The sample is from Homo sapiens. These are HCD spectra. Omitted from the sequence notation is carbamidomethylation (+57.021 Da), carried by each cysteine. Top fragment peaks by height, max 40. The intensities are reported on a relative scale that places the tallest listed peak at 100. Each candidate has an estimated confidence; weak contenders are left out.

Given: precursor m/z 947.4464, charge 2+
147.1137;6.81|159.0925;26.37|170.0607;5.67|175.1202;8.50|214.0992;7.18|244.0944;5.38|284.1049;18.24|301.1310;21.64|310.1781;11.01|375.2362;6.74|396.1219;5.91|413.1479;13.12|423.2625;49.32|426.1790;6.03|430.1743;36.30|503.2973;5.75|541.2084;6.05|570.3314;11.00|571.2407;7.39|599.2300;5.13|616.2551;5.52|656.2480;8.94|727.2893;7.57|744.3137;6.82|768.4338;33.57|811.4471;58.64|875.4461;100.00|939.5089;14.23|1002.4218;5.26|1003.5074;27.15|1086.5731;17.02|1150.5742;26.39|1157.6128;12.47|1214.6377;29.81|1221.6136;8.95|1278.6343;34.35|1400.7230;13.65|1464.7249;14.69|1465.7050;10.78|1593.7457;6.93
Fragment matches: 175.1202 -> y1 | 375.2362 -> y3 | 503.2973 -> y4 | 875.4461 -> y7 | 1003.5074 -> y8 | 1150.5742 -> y9 | 1221.6136 -> y10 | 1278.6343 -> y11 | 1464.7249 -> y12 | 1593.7457 -> y13 | 301.1310 -> b2 | 430.1743 -> b3 | 616.2551 -> b4 | 744.3137 -> b6 | 811.4471 -> y7-CH4SO | 939.5089 -> y8-CH4SO | 1086.5731 -> y9-CH4SO | 1157.6128 -> y10-CH4SO | 1214.6377 -> y11-CH4SO | 1400.7230 -> y12-CH4SO | 284.1049 -> b2-NH3 | 413.1479 -> b3-NH3 | 599.2300 -> b4-NH3 | 656.2480 -> b5-NH3 | 727.2893 -> b6-NH3 | 1002.4218 -> b8-NH3 | 244.0944 -> int(NE) | 159.0925 -> imm(W)
Ranked matches:
- WNEWGAFQPQM(+15.99)QSLR	0.99
PTMs: oxidation on M11 | Chemical formula: C85H120N24O24S | Precursor mass error: +8.2 ppm | Explained intensity: 77% | Cleavages seen: 10 of 14 | From protein: Beta-crystallin B1 (CRYBB1, P53674) | Position in protein: 216-230 | Precursor neutral mass: 1892.878 Da